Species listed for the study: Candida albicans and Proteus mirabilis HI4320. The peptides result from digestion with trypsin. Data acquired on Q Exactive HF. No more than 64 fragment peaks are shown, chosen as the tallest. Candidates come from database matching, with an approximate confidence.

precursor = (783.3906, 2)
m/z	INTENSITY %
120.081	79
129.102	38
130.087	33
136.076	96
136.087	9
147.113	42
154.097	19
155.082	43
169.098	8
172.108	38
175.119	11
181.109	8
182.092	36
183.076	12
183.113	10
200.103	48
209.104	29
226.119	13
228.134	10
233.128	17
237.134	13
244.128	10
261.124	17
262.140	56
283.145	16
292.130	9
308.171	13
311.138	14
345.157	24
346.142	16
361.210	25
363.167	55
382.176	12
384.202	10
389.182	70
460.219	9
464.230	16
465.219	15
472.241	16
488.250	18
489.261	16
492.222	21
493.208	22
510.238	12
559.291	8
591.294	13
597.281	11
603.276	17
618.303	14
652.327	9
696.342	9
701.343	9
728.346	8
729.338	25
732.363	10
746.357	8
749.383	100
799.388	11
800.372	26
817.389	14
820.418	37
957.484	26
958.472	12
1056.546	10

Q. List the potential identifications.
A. QAYFVHAPYQVDK (firm, 99%)

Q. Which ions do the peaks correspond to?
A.
* 120.081 = immonium F
* 129.102 = y_1-H2O
* 130.087 = y_1-NH3
* 136.076 = immonium Y
* 147.113 = y_1
* 169.098 = int. AP
* 172.108 = a_2
* 181.109 = int. HA-CO
* 182.092 = b_2-H2O
* 183.076 = b_2-NH3
* 200.103 = b_2
* 209.104 = int. HA
* 228.134 = int. QV
* 233.128 = int. PY-CO
* 237.134 = int. VH
* 244.128 = y_2-H2O
* 261.124 = int. PY
* 262.140 = y_2
* 283.145 = int. YF-CO
* 292.130 = int. YQ
* 308.171 = int. VHA
* 311.138 = int. YF
* 345.157 = b_3-H2O
* 346.142 = b_3-NH3
* 361.210 = y_3
* 363.167 = b_3
* 382.176 = int. AYF
* 384.202 = int. FVH
* 389.182 = int. PYQ
* 460.219 = int. APYQ
* 472.241 = y_4-NH3
* 488.250 = int. PYQV
* 489.261 = y_4
* 492.222 = b_4-H2O
* 493.208 = b_4-NH3
* 510.238 = b_4
* 591.294 = b_5-H2O
* 603.276 = int. PYQVD
* 652.327 = y_5
* 701.343 = b_12-H2O++
* 728.346 = b_6-H2O
* 729.338 = b_6-NH3
* 732.363 = y_6-NH3
* 746.357 = b_6
* 749.383 = y_6
* 799.388 = b_7-H2O
* 800.372 = b_7-NH3
* 817.389 = b_7
* 820.418 = y_7
* 957.484 = y_8
* 1056.546 = y_9

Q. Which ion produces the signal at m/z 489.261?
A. The peak at m/z 489.261 is assigned to y_4, which represents the last 4 residues (QVDK), charge 1+.

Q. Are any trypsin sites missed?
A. No, none.

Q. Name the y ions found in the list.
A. y1, y2, y3, y4, y5, y6, y7, y8 and y9.